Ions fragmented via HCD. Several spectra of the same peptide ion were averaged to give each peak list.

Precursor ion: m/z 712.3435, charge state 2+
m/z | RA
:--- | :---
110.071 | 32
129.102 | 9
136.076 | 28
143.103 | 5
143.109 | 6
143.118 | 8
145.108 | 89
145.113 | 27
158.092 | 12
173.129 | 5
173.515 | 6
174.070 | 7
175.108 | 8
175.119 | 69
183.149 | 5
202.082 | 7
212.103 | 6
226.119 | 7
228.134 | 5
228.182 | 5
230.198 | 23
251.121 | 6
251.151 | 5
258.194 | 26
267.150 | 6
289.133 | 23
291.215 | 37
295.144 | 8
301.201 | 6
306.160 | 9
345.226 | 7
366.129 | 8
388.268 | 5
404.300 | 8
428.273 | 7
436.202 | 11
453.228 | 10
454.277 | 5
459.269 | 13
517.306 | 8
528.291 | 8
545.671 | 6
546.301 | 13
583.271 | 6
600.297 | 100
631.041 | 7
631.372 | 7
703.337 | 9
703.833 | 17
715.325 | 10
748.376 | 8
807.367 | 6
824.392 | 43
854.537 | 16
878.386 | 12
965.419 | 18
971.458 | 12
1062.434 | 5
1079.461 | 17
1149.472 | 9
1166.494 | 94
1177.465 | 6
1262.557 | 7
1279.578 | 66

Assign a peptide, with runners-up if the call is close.
(itraq4)-ISNSYDFFMR
Conf.: almost certain, 99%

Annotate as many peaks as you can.
175.119 y1 | 306.160 y2 | 453.228 y3 | 600.297 y4 | 715.325 y5 | 878.386 y6 | 965.419 y7 | 1079.461 y8 | 1166.494 y9 | 258.194 b1 | 345.226 b2 | 459.269 b3 | 546.301 b4 | 824.392 b6 | 971.458 b7 | 158.092 y1-NH3 | 289.133 y2-NH3 | 436.202 y3-NH3 | 583.271 y4-NH3 | 1062.434 y8-NH3 | 1149.472 y9-NH3 | 528.291 b4-H2O | 807.367 b6-NH3 | 230.198 a1 | 703.337 precursor-H2O++ | 703.833 precursor-NH3++ | 202.082 internal SN | 267.150 internal FF-CO | 295.144 internal FF | 366.129 internal SYD | 136.076 imm(Y) | 145.108 cleaved tag